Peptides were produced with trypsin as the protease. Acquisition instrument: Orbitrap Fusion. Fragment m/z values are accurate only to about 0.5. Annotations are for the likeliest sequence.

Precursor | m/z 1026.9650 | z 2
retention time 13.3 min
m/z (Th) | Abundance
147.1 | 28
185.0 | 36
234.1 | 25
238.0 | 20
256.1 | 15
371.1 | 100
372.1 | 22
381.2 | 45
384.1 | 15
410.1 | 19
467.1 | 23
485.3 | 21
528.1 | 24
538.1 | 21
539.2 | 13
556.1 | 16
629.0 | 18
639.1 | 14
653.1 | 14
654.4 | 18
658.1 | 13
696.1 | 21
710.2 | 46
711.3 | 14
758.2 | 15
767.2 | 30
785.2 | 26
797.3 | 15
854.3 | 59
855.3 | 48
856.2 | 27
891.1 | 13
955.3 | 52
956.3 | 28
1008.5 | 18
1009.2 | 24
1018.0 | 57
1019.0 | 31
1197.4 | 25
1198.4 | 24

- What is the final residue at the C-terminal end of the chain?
  K = lysine.

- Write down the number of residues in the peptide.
  The peptide has 24 residues.

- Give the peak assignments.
  147.1 y1 +K, 234.1 y2 +S, 381.2 y3 +F, 653.1 y6 +GSQ, 710.2 y7 +G, 797.3 y8 +S, 854.3 y9 +G, 955.3 y10 +T, 1197.4 y13 +GNA, 185.0 b2 +PS, 256.1 b3 +A, 371.1 b4 +D, 485.3 b6 +GG, 556.1 b7 +A, 785.2 b10 +TGA, 1008.5 y11-H2O, 238.0 b3-H2O, 410.1 b5-H2O, 467.1 b6-H2O, 538.1 b7-H2O, 639.1 b8-H2O, 696.1 b9-H2O, 767.2 b10-H2O, 528.1 a7, 1009.2 b13-H2O or y11-NH3, 1018.0 parent-H2O++, 372.1 b4 M+1, 711.3 y7 M+1, 956.3 y10 M+1

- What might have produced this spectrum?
  PSADGGATGAAGNATGSGGSQFSK - very high

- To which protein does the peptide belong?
  Protein asunder (Asun, Q9VEX5, Drosophila melanogaster), residues 35 to 58.